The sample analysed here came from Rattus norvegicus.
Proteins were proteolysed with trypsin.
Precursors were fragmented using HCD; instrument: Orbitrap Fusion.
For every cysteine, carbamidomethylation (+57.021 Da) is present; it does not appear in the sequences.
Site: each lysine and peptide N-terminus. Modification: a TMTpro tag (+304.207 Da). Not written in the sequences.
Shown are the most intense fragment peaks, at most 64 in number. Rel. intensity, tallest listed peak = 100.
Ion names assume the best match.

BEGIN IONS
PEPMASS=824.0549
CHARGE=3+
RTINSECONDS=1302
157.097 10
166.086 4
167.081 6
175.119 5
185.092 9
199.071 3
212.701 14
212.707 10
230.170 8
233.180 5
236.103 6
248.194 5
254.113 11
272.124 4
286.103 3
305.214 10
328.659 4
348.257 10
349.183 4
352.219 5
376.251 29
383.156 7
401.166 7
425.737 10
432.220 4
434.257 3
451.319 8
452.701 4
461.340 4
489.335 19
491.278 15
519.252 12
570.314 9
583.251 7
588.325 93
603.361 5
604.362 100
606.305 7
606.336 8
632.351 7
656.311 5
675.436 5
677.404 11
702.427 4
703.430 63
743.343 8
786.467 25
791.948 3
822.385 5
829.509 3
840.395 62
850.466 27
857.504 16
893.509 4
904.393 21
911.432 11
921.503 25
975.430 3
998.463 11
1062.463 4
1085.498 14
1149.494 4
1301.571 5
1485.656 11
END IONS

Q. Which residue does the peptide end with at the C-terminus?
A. That is arginine (R).

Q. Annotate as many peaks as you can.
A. y1+ = 175.119, internal PSS-H2O = 254.113, internal PSS = 272.124, cleaved tag = 305.214, a1+ = 348.257, y3+ = 349.183, b1+ = 376.251, internal PSSE = 401.166, y4-CH4SO+ = 432.220, y8++ = 452.701, a2+ = 461.340, b2+ = 489.335, y5-CH4SO+ = 519.252, y5+ = 583.251, b3+ = 604.362, y6-CH4SO+ = 656.311, a4+ = 675.436, b4+ = 703.430, y7-CH4SO+ = 743.343, b5-CH4SO+ = 786.467, y8-CH4SO+ = 840.395, b5+ = 850.466, b6-CH4SO+ = 857.504, a6+ = 893.509, y8+ = 904.393, y9-CH4SO+ = 911.432, b6+ = 921.503, y9+ = 975.430, y10-CH4SO+ = 998.463, y10+ = 1062.463, y11-CH4SO+ = 1085.498, y11+ = 1149.494, y13-CH4SO+ = 1301.571, y15-CH4SO+ = 1485.656

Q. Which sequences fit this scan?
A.
1. AIDVM[+15.9949]APSSESSAPSHSM[+15.9949]SSR (very high)

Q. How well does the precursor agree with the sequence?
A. Taking 824.0552 as the calculated m/z, the error equals -0.3 ppm.

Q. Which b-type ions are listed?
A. b1, b2, b3, b4, b5 and b6.

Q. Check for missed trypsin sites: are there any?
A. No missed sites.